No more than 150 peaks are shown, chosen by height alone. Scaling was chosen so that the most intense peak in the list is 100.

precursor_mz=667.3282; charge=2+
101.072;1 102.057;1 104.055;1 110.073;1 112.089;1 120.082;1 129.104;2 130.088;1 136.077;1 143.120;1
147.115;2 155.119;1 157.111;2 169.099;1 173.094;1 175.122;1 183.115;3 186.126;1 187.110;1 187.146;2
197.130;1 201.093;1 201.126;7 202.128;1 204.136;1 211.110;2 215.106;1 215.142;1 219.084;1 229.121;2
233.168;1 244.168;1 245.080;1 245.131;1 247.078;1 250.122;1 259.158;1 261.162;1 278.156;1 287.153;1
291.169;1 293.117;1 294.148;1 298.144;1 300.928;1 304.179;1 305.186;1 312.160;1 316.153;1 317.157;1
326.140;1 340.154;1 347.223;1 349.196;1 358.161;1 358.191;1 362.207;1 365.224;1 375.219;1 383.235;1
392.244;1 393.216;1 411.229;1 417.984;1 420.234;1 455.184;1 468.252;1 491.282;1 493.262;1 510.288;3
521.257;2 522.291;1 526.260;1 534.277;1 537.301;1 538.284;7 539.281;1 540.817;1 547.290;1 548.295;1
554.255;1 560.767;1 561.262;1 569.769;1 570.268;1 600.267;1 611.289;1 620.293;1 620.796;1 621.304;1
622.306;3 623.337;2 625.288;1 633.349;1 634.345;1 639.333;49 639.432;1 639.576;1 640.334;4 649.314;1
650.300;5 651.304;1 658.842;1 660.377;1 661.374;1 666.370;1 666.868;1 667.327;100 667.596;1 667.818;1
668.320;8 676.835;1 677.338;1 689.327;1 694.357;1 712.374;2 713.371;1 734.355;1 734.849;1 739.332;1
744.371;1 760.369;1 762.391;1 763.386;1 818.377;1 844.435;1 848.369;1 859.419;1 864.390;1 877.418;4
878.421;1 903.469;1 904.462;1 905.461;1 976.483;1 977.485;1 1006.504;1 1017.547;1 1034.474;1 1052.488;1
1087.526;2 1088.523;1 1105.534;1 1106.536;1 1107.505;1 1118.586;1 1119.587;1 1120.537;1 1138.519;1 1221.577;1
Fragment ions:
  102.057 a1
  104.055 Imm-M
  129.104 y1-H2O
  130.088 y1-NH3
  147.115 y1
  201.126 a2
  202.128 a2 13C
  211.110 b2-H2O
  229.121 b2
  278.156 y2
  340.154 b3-H2O
  349.196 y3
  420.234 y4
  534.277 y5
  554.255 b5-H2O
  633.349 y6
  667.327 prec++
  762.391 y7
  877.418 y8
  878.421 y8 13C
  976.483 y9
  977.485 y9 13C
  1087.526 y10-H2O
  1088.523 y10-H2O 13C
  1105.534 y10
  1106.536 y10 13C
ID: EVT(fo)VDEVNAAMK
Posterior probability: 90%
PTMs: formylation on T3; Molecular formula: C55H92N14O22S; Monoisotopic mass: 1332.6231 Da; Matched intensity: 47%; Cleavages seen: 10 of 11; Measured neutral mass: 1332.642 Da

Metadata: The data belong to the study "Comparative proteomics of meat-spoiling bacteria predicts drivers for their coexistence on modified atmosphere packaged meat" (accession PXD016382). Recorded for this sample: material: bacterial cells; medium: meat simulation medium; time: exponential growth phase. Proteolysis: trypsin. Tandem mass spectra were obtained on Q Exactive HF-X by means of HCD fragmentation.